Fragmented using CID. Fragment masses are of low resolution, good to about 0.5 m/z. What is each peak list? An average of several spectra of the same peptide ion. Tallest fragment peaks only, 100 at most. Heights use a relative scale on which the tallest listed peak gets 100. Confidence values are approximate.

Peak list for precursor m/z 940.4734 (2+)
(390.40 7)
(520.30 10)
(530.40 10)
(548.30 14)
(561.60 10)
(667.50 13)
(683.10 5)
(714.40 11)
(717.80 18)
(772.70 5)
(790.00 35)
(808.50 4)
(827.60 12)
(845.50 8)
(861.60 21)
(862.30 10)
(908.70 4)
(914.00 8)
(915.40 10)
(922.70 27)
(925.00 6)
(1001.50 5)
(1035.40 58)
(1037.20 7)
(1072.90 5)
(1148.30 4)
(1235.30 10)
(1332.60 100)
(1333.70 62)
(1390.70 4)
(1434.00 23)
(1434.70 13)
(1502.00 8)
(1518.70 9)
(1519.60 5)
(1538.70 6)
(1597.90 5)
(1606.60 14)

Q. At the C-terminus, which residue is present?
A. The residue is lysine (K).

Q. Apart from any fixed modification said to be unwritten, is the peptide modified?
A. No modification to report.

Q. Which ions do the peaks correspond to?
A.
861.60	y9
1035.40	y11
1148.30	y12
1235.30	y13
1332.60	y14
717.80	y15++
548.30	b5
845.50	b8
1390.70	b14
1518.70	b15
530.40	b5-H2O
714.40	b7-H2O
827.60	b8-H2O
1001.50	b10-H2O
520.30	a5
790.00	y8 or y16-H2O++
1333.70	y14 13C
1519.60	b15 13C

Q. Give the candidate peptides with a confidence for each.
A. GLIYTPSLSSANDAQSAGK
Match confidence: secure

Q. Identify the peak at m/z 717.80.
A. The peak at m/z 717.80 comes from y15++, that is, the last 15 residues (TPSLSSANDAQSAGK), charge 2+.